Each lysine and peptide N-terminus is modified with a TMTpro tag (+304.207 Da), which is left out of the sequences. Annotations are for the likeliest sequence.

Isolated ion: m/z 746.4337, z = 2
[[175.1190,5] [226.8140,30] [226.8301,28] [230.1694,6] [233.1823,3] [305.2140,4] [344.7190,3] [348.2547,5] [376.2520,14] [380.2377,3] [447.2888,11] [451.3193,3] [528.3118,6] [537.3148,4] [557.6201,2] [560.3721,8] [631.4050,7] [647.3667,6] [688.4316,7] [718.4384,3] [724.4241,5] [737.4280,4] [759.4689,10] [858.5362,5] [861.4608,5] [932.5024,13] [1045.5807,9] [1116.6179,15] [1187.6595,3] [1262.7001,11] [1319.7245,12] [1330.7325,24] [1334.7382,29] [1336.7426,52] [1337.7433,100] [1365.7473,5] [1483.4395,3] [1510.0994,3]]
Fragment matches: y1 +R 175.1190 | y8 861.4608 | y9 +A 932.5024 | y10 +L 1045.5807 | y11 +A 1116.6179 | b1 +A 376.2520 | b2 +A 447.2888 | b3 +L 560.3721 | b4 +A 631.4050 | b5 +G 688.4316 | b6 +A 759.4689 | b7 +V 858.5362 | a1 348.2547 | prec-H2O^2+ 737.4280 | whole tag 305.2140
Proposed sequence: AALAGAVNTLMR [secure]
Modified residues: only the fixed ones
Elemental formula: C58[13C]7H115N17[15N]2O18S
Monoisotopic mass: 1490.8564 Da
Matched intensity: 27%
Bond coverage: 8 of 11
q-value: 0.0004
Precursor neutral mass: 1490.853 Da

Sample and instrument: Protein cleavage by trypsin. Tandem mass spectra were obtained on Orbitrap Fusion Lumos.